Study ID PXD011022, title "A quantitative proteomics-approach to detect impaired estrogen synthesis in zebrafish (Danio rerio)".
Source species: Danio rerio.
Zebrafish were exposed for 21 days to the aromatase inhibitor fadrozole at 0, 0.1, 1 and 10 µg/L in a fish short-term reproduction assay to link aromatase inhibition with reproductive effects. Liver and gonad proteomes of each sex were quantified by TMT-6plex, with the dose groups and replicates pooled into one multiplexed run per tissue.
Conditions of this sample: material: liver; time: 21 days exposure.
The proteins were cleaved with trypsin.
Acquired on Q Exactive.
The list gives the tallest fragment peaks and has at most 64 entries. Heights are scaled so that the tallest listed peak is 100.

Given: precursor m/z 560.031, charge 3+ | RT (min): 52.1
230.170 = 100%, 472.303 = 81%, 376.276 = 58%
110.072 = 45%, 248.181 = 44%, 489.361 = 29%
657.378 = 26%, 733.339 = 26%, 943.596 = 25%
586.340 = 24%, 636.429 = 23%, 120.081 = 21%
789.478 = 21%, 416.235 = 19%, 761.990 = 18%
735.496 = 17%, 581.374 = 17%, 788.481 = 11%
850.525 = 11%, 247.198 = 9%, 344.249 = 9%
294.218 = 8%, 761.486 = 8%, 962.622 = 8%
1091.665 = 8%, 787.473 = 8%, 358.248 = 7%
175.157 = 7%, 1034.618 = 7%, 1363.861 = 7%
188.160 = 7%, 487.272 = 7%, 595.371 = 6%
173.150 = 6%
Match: (tmt)-K(tmt)QLDVFIK(tmt)
P(correct): 99%
Mods: a TMT 6/10/11-plex tag on the N-terminus, a TMT 6/10/11-plex tag on K1 and a TMT 6/10/11-plex tag on K8 | Chemical formula: C71[13C]12H139N14[15N]3O18 | Calculated mass: 1677.0798 Da | Matched intensity: 54% | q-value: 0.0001 | Neutral mass: 1677.071 Da
Fragment annotation: 120.081 imm. F | 230.170 cleaved tag | 294.218 b1^2 | 358.248 b2^2 | 376.276 y1 | 472.303 b4^2 | 489.361 y2 | 595.371 b6^2 | 636.429 y3 | 735.496 y4 | 850.525 y5 | 943.596 b4 | 1091.665 y7